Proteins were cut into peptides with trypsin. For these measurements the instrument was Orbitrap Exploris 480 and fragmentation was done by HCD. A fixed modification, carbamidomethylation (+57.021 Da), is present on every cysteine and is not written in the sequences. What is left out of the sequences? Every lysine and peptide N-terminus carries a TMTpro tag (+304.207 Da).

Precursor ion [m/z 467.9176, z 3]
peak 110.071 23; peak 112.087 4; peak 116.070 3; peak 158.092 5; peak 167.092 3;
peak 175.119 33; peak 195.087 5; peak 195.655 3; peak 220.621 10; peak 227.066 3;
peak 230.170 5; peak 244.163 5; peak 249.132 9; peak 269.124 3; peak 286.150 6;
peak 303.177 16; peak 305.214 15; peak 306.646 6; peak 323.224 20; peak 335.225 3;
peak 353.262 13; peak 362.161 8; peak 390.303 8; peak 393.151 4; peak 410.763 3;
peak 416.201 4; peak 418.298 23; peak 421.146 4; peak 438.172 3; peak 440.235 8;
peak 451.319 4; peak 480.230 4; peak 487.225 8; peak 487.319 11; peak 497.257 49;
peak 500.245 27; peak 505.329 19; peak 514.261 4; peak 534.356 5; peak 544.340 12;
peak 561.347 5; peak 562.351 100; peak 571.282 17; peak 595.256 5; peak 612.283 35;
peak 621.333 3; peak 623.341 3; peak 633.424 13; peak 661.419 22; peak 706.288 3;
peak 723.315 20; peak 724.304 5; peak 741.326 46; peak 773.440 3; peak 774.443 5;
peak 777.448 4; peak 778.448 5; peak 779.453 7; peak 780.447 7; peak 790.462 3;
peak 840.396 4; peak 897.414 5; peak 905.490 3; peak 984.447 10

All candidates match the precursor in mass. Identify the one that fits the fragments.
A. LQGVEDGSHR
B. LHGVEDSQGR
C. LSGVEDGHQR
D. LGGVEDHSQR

Answer C: LSGVEDGHQR. In terms of matched b and y ions, the counts are 3 for A, 3 for B, 18 for C and 4 for D.

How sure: very strong
Peak assignments: 175.119 = y(1) | 303.177 = y(2) | 440.235 = y(3) | 220.621 = y(3)²⁺ | 497.257 = y(4) | 249.132 = y(4)²⁺ | 612.283 = y(5) | 306.646 = y(5)²⁺ | 741.326 = y(6) | 840.396 = y(7) | 897.414 = y(8) | 984.447 = y(9) | 418.298 = b(1) | 505.329 = b(2) | 562.351 = b(3) | 661.419 = b(4) | 790.462 = b(5) | 905.490 = b(6) | 158.092 = y(1)-NH3 | 286.150 = y(2)-NH3 | 480.230 = y(4)-NH3 | 595.256 = y(5)-NH3 | 723.315 = y(6)-H2O | 724.304 = y(6)-NH3 | 362.161 = y(6)-H2O²⁺ | 487.319 = b(2)-H2O | 544.340 = b(3)-H2O | 390.303 = a(1) | 534.356 = a(3) | 633.424 = a(4) | 167.092 = internal GH-CO | 195.087 = internal GH | 438.172 = internal DGHQ | 110.071 = H immonium | 112.087 = R-NH3 immonium | 305.214 = intact tag